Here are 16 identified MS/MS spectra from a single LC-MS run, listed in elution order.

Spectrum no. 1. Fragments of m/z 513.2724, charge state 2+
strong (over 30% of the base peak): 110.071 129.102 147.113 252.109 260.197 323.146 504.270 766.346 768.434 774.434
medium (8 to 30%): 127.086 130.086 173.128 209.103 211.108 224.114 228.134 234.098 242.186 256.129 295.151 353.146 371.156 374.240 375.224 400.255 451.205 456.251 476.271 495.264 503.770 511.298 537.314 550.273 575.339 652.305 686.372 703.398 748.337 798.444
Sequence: GGHAQVTDLK (99%)
Modified residues: none
Share of listed intensity explained: 76%
Bonds covered: 8 of 9
Protein's organism: Flavobacterium johnsoniae
Peaks accounted for:
  110.071 H immonium
  129.102 y(1)-H2O
  130.086 y(1)-NH3
  147.113 y(1)
  209.103 int. HA
  224.114 a(3)
  228.134 int. QV
  234.098 b(3)-H2O
  242.186 y(2)-H2O
  252.109 b(3)
  260.197 y(2)
  295.151 a(4)
  323.146 b(4)
  375.224 y(3)
  451.205 b(5)
  456.251 y(8)²⁺
  476.271 y(4)
  504.270 prec-H2O²⁺
  550.273 b(6)
  575.339 y(5)
  686.372 y(6)-NH3
  703.398 y(6)
  748.337 b(8)-H2O
  766.346 b(8)
  774.434 y(7)

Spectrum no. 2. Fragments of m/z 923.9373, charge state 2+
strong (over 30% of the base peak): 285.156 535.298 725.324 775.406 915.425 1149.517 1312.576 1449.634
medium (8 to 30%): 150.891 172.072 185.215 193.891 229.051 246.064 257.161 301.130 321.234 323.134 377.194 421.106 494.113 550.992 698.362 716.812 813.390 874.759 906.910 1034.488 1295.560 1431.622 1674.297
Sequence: NGLIHYDSGDNSANNKK (90%)
Modified residues: none
Share of listed intensity explained: 77%
Bonds covered: 7 of 16
Protein's organism: Flavobacterium johnsoniae
Peaks accounted for:
  172.072 b(2)
  257.161 a(3)
  285.156 b(3)
  301.130 int. HY
  535.298 b(5)
  698.362 b(6)
  716.812 y(13)-NH3²⁺
  725.324 y(13)²⁺
  775.406 y(7)
  813.390 b(7)
  915.425 prec-NH3²⁺
  1034.488 y(10)
  1149.517 y(11)
  1295.560 y(12)-NH3
  1312.576 y(12)
  1431.622 y(13)-H2O
  1449.634 y(13)

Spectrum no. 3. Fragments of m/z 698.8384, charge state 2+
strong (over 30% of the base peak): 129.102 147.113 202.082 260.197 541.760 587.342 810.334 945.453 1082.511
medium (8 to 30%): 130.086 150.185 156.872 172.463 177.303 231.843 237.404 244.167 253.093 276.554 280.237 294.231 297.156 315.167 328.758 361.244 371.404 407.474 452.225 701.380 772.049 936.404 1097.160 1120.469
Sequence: NSIHDENPETIK (99%)
Modified residues: none
Share of listed intensity explained: 70%
Bonds covered: 8 of 11
Protein's organism: Flavobacterium johnsoniae
Peaks accounted for:
  129.102 y(1)-H2O
  130.086 y(1)-NH3
  147.113 y(1)
  202.082 b(2)
  253.093 int. HD
  260.197 y(2)
  297.156 b(3)-H2O
  315.167 b(3)
  361.244 y(3)
  452.225 b(4)
  541.760 y(9)²⁺
  587.342 y(5)
  701.380 y(6)
  810.334 b(7)
  945.453 y(8)
  1082.511 y(9)

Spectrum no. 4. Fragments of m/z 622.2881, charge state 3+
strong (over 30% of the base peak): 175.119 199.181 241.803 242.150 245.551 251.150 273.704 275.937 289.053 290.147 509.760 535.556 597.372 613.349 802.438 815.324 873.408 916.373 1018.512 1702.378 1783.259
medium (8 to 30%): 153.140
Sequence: GTKYPATMVTTGDHDDR (90%)
Modified residues: none
Share of listed intensity explained: 23%
Bonds covered: 4 of 16
Protein's organism: Flavobacterium johnsoniae
Peaks accounted for:
  175.119 y(1)
  290.147 y(2)
  815.324 y(7)
  916.373 y(8)

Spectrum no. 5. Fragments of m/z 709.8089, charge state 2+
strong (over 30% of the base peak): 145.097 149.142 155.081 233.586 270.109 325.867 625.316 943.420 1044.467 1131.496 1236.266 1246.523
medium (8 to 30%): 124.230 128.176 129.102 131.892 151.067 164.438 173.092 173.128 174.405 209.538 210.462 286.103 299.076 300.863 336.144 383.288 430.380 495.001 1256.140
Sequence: ATDSTGC(+57.02)TTEFTK (90%)
Modified residues: carbamidomethylation on C7
Share of listed intensity explained: 44%
Bonds covered: 5 of 12
Protein's organism: Flavobacterium johnsoniae
Peaks accounted for:
  129.102 y(1)-H2O
  145.097 a(2)
  155.081 b(2)-H2O
  173.092 b(2)
  270.109 b(3)-H2O
  625.316 y(5)
  943.420 y(8)
  1044.467 y(9)
  1131.496 y(10)
  1246.523 y(11)

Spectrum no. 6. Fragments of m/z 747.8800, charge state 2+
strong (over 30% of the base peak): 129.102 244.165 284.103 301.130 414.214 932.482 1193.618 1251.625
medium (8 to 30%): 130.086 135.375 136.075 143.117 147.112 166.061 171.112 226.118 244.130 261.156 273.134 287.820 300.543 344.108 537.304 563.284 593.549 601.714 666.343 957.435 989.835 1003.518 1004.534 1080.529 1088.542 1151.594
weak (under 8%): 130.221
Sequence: KDTFAPANVSGYPK (90%)
Modified residues: none
Share of listed intensity explained: 46%
Bonds covered: 6 of 13
Protein's organism: Flavobacterium johnsoniae
Peaks accounted for:
  129.102 y(1)-H2O
  130.086 y(1)-NH3
  136.075 Y immonium
  147.112 y(1)
  226.118 b(2)-H2O
  244.130 b(2)
  244.165 y(2)
  414.214 b(8)-H2O²⁺
  563.284 b(5)
  932.482 y(9)
  1003.518 y(10)
  1088.542 b(11)
  1251.625 b(12)

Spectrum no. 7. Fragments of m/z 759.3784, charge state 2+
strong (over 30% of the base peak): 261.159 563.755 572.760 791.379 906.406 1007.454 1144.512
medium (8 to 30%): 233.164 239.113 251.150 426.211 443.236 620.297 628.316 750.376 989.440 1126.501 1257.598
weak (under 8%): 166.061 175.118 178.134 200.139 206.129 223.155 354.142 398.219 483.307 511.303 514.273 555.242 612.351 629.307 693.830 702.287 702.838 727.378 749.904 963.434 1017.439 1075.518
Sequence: LFIHTDYNAPNGR (99%)
Modified residues: none
Share of listed intensity explained: 93%
Bonds covered: 10 of 12
Protein's organism: Flavobacterium johnsoniae
Peaks accounted for:
  175.118 y(1)
  223.155 int. IH-CO
  233.164 a(2)
  239.113 int. HT
  251.150 int. IH
  261.159 b(2)
  354.142 int. HTD
  398.219 int. FIH
  426.211 y(4)-NH3
  443.236 y(4)
  483.307 a(4)
  511.303 b(4)
  514.273 y(5)
  563.755 y(10)-H2O²⁺
  572.760 y(10)²⁺
  612.351 b(5)
  620.297 y(11)-H2O²⁺
  628.316 y(6)
  629.307 y(11)²⁺
  693.830 y(12)-H2O²⁺
  702.838 y(12)²⁺
  727.378 b(6)
  750.376 prec-H2O²⁺
  791.379 y(7)
  906.406 y(8)
  989.440 y(9)-H2O
  1007.454 y(9)
  1075.518 b(9)
  1126.501 y(10)-H2O
  1144.512 y(10)
  1257.598 y(11)

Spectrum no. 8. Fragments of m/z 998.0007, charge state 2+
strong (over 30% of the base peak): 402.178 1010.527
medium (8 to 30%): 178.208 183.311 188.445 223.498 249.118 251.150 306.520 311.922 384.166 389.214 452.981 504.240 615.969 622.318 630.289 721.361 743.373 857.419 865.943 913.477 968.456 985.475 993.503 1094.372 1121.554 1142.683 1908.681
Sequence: TYHLDLNQPPNVVDNQK (99%)
Modified residues: none
Share of listed intensity explained: 72%
Bonds covered: 9 of 16
Protein's organism: Flavobacterium johnsoniae
Peaks accounted for:
  251.150 int. HL
  384.166 b(3)-H2O
  389.214 y(3)
  402.178 b(3)
  504.240 y(4)
  622.318 int. PPNVVD
  630.289 b(5)
  743.373 b(6)
  857.419 b(7)
  865.943 y(15)²⁺
  913.477 y(8)
  968.456 b(8)-NH3
  985.475 b(8)
  993.503 y(9)-NH3
  1010.527 y(9)
  1121.554 y(10)-NH3

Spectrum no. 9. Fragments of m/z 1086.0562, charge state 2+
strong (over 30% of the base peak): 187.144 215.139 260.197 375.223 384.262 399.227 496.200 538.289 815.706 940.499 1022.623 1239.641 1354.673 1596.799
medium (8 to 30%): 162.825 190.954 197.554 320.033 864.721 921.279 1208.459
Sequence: TLTTASNKDGEISTTLYDLK (90%)
Modified residues: none
Share of listed intensity explained: 63%
Bonds covered: 8 of 19
Peaks accounted for:
  187.144 a(2)
  215.139 b(2)
  260.197 y(2)
  375.223 y(3)
  399.227 b(4)-H2O
  538.289 y(4)
  940.499 y(8)
  1239.641 y(11)
  1354.673 y(12)
  1596.799 y(14)

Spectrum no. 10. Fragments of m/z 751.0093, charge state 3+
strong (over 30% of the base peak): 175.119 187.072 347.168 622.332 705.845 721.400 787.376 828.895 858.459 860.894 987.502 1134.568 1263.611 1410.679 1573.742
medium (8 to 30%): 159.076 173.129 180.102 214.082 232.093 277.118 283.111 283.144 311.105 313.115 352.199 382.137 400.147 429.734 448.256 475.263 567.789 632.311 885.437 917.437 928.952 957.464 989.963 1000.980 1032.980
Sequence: ADSGSIM(+15.99)YFEFEHVFKGDR (99%)
Modified residues: oxidation on M7
Share of listed intensity explained: 92%
Bonds covered: 14 of 18
Protein's organism: Flavobacterium johnsoniae
Peaks accounted for:
  159.076 a(2)
  175.119 y(1)
  187.072 b(2)
  214.082 int. SGS-H2O
  232.093 int. SGS
  277.118 int. FE
  283.111 int. M(+15.99)Y-CO
  311.105 int. M(+15.99)Y
  313.115 b(4)-H2O
  347.168 y(3)
  352.199 y(6)-H2O²⁺
  400.147 b(5)-H2O
  429.734 y(7)²⁺
  475.263 y(4)
  567.789 y(9)²⁺
  622.332 y(5)
  632.311 y(10)²⁺
  705.845 y(11)²⁺
  721.400 y(6)
  787.376 y(12)²⁺
  828.895 y(13)-CH4SO²⁺
  858.459 y(7)
  860.894 y(13)²⁺
  885.437 y(14)-CH4SO²⁺
  917.437 y(14)²⁺
  987.502 y(8)
  1000.980 y(17)-CH4SO²⁺
  1032.980 y(17)²⁺
  1134.568 y(9)
  1263.611 y(10)
  1410.679 y(11)
  1573.742 y(12)

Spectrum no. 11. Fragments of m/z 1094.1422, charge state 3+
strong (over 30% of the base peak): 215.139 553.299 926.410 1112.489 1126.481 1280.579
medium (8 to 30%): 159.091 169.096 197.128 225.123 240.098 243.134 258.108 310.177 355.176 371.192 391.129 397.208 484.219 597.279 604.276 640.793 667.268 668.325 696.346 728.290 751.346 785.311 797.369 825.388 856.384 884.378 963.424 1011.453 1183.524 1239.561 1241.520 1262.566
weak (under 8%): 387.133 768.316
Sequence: ELEQM(+15.99)DPNFTHVEADDIPAWEEDGVSYK (90%)
Modified residues: oxidation on M5
Share of listed intensity explained: 71%
Bonds covered: 10 of 27
Protein's organism: Flavobacterium johnsoniae
Peaks accounted for:
  159.091 W immonium
  169.096 int. PA
  215.139 a(2)
  225.123 b(2)-H2O
  240.098 int. EQ-H2O
  243.134 b(2)
  258.108 int. EQ
  310.177 y(2)
  355.176 int. PAW
  371.192 int. LEQ
  391.129 int. QM(+15.99)D
  397.208 y(3)
  484.219 int. PAWE
  553.299 y(5)
  597.279 int. PNFTH
  640.793 y(11)²⁺
  668.325 y(6)
  696.346 int. PNFTHV
  728.290 int. PAWEED
  797.369 y(7)
  926.410 y(8)
  1112.489 y(9)
  1183.524 y(10)
  1262.566 y(11)-H2O
  1280.579 y(11)

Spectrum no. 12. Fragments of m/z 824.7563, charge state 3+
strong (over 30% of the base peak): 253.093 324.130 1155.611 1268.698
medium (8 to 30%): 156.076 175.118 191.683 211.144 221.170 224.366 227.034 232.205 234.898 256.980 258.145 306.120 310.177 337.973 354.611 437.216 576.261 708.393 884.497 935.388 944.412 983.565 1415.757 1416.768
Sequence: DHAIFSGDTLFIGDVGRPDLAQK (90%)
Modified residues: none
Share of listed intensity explained: 72%
Bonds covered: 9 of 22
Protein's organism: Flavobacterium johnsoniae
Peaks accounted for:
  253.093 b(2)
  258.145 y(2)-NH3
  306.120 b(3)-H2O
  324.130 b(3)
  437.216 b(4)
  708.393 y(13)²⁺
  884.497 y(8)
  944.412 b(9)
  983.565 y(9)
  1155.611 y(11)
  1268.698 y(12)
  1415.757 y(13)
  1416.768 y(13)+i

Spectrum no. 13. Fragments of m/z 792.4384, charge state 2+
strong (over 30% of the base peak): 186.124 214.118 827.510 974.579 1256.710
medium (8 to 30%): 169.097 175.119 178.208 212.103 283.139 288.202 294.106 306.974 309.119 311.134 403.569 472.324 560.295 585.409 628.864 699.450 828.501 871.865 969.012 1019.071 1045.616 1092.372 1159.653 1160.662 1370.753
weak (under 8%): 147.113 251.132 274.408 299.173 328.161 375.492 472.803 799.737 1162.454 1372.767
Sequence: NVNPNAFQNLALIR (99%)
Modified residues: none
Share of listed intensity explained: 72%
Bonds covered: 11 of 13
Protein's organism: Flavobacterium johnsoniae
Peaks accounted for:
  175.119 y(1)
  186.124 a(2)
  212.103 int. NP
  214.118 b(2)
  283.139 int. PNA
  288.202 y(2)
  299.173 int. NLA
  311.134 b(3)-NH3
  328.161 b(3)
  472.324 y(4)
  585.409 y(5)
  628.864 y(11)²⁺
  699.450 y(6)
  827.510 y(7)
  974.579 y(8)
  1045.616 y(9)
  1159.653 y(10)
  1160.662 y(10)+i
  1256.710 y(11)
  1370.753 y(12)

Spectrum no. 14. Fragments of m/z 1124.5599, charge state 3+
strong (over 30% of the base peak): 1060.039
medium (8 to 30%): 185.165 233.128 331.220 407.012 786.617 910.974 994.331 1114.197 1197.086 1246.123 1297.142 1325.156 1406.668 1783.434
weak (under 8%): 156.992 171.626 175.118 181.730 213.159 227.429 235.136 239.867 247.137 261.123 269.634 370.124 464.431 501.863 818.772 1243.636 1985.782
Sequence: VISPYYGTVGTDPSNPAVQQTYQALAFGDRR (90%)
Modified residues: none
Share of listed intensity explained: 51%
Bonds covered: 7 of 30
Protein's organism: Flavobacterium johnsoniae
Peaks accounted for:
  175.118 y(1)
  185.165 a(2)
  213.159 b(2)
  233.128 int. PY-CO
  261.123 int. PY
  331.220 y(2)
  910.974 y(16)²⁺
  1060.039 y(19)²⁺
  1246.123 y(23)²⁺
  1325.156 y(25)²⁺

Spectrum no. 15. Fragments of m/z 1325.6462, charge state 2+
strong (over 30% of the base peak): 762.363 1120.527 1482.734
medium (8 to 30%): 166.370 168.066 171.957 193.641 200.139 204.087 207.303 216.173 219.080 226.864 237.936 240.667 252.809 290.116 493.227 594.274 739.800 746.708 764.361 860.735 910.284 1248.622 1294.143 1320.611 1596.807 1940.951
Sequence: AM(+15.99)AYFDLINLFSKPFNPATSGSDK (90%)
Modified residues: oxidation on M2
Share of listed intensity explained: 49%
Bonds covered: 8 of 23
Protein's organism: Flavobacterium johnsoniae
Peaks accounted for:
  219.080 b(2)
  290.116 b(3)
  493.227 y(5)
  594.274 y(6)
  762.363 y(8)
  764.361 b(7)-CH4SO
  1120.527 y(11)
  1248.622 y(12)
  1482.734 y(14)

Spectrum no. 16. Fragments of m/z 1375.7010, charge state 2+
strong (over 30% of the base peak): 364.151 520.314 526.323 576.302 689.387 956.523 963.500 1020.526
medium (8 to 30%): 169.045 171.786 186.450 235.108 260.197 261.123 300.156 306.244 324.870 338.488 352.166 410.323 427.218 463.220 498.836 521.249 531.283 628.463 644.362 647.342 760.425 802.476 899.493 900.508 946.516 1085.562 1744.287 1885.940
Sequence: YAEVLLIAAETANELEGPGAAM(+15.99)PYLK (90%)
Modified residues: oxidation on M22
Share of listed intensity explained: 58%
Bonds covered: 10 of 25
Protein's organism: Flavobacterium johnsoniae
Peaks accounted for:
  235.108 b(2)
  260.197 y(2)
  261.123 int. PY
  300.156 int. AEV
  364.151 b(3)
  463.220 b(4)
  520.314 y(4)
  576.302 b(5)
  689.387 b(6)
  802.476 b(7)
  956.523 y(10)-CH4SO
  963.500 y(9)
  1020.526 y(10)
  1085.562 y(11)-CH4SO

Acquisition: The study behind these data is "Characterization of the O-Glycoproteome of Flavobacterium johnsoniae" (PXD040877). The sample comes from Flavobacterium johnsoniae UW101. Sample conditions: strain: UW101; extract: SDS-PAGE gel bands, trypsin digest. The proteins were cleaved with trypsin. The measurements were made on Orbitrap Fusion Lumos.